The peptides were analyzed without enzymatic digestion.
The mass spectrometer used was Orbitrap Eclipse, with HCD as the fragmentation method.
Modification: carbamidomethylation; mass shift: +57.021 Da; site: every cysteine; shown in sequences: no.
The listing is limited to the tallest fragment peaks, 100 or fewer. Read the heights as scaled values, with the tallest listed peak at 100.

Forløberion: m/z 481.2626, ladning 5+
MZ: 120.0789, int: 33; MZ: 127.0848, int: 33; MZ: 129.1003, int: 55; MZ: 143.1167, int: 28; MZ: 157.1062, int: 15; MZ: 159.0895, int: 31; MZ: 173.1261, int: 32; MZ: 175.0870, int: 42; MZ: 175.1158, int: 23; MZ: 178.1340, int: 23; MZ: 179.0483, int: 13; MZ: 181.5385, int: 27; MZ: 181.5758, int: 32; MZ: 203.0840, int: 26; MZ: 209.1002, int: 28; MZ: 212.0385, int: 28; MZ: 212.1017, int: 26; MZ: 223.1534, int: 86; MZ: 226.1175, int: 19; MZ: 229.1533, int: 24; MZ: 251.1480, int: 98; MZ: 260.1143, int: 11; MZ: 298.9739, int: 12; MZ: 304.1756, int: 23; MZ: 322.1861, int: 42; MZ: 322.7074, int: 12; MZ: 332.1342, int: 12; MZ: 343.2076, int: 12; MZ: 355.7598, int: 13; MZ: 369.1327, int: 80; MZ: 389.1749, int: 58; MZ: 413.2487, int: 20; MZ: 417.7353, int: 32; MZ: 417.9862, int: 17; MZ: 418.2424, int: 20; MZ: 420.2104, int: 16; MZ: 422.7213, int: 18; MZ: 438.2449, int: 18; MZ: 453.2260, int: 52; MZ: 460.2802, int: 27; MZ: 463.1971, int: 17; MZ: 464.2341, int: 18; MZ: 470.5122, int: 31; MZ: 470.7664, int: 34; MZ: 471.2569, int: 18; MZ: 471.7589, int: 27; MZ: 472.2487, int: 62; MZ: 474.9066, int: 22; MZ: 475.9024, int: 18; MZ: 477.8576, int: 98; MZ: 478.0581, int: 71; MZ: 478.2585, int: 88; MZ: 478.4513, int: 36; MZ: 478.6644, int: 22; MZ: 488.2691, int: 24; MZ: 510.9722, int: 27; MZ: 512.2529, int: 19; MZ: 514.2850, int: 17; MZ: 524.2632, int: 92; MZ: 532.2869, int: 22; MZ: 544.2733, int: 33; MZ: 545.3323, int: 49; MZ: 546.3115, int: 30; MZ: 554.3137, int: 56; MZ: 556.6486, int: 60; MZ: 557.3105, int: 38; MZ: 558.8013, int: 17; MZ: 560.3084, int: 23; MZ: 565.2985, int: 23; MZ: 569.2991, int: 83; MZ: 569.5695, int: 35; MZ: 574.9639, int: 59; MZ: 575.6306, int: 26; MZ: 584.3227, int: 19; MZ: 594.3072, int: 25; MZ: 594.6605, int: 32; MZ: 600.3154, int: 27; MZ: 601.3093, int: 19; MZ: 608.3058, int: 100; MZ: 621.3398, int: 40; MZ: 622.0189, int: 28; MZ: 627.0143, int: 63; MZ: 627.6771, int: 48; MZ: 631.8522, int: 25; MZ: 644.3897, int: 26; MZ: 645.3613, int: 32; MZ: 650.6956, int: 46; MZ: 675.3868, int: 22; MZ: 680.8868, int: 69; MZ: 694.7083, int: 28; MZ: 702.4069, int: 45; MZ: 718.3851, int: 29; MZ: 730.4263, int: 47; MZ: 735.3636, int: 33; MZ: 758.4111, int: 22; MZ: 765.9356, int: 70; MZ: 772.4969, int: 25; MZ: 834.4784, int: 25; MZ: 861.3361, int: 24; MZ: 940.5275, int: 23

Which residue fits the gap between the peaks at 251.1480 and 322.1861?
A gap of 71.0381 fits alanine (A), residue mass 71.0371.

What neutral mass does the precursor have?
Neutral mass: 2401.277 Da; formula: (m/z − 1.00728) × 5.

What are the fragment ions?
y4 = 545.3323, y5(2+) = 322.7074, y6 = 772.4969, y11(2+) = 680.8868, y12(2+) = 730.4263, y13(2+) = 765.9356, y13(3+) = 510.9722, y14(2+) = 834.4784, y14(3+) = 556.6486, y15(3+) = 594.6605, y16(3+) = 627.0143, y17(3+) = 650.6956, b2 = 251.1480, b3 = 322.1861, b4 = 453.2260, b5 = 524.2632, b7 = 735.3636, b15(3+) = 544.2733, y1-18 = 129.1003, b3-18 = 304.1756, a2 = 223.1534, precursor-17(5+) = 477.8576, VSR internal = 343.2076, precursor-17(5+) M+1 = 478.0581, precursor-17(5+) M+2 = 478.2585

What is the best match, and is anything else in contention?
HLAMAPNHAVVSRMDKVERLK
Chance of being right: 99%

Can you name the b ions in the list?
b2, b3, b4, b5, b7 and b15.

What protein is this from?
Lactotransferrin (LTF, P02788), residues 609 to 629.